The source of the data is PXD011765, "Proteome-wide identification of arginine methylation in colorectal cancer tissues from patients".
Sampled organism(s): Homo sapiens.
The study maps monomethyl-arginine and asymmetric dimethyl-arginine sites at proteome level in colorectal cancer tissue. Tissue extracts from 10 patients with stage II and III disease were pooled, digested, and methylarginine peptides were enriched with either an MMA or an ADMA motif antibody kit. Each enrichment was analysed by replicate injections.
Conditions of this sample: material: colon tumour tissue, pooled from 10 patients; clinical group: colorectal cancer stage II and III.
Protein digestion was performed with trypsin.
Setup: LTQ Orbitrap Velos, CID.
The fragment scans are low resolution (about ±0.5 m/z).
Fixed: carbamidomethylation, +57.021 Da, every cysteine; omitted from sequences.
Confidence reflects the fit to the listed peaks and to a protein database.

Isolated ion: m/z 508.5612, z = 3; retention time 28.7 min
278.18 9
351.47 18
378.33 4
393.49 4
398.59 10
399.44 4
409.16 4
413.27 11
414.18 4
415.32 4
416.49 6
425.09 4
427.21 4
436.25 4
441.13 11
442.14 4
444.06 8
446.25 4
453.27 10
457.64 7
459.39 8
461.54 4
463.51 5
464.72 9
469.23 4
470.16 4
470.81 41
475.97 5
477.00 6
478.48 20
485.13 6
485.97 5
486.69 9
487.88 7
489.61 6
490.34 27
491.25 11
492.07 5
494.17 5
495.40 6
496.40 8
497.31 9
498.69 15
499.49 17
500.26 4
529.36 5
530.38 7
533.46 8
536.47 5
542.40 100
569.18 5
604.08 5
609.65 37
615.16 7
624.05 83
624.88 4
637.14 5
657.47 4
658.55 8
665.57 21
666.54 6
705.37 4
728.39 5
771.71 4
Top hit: GGYYGAGR[+14.0157]GSMYDR
Match probability: 99%
Alternative assignments: n/a
Chemical formula: C65H94N20O21S | Theoretical neutral mass: 1522.6623 Da | Mass error: -0.4 ppm | Matched intensity: 45% | Bonds covered: 5 of 13 | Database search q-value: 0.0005 | Protein match: Heterogeneous nuclear ribonucleoprotein H3 (HNRNPH3, P31942) | Location: 122-135 | Measured neutral mass: 1522.662 Da
Peaks accounted for: 278.18 is b3 | 398.59 is b8++ | 413.27 is a4 | 441.13 is b4 | 442.14 is b4 isotope | 453.27 is y3 | 470.81 is b10++ or y12+++ | 478.48 is y8++ | 533.46 is y10-H2O++ | 542.40 is y10++ | 624.05 is y11++ | 728.39 is y6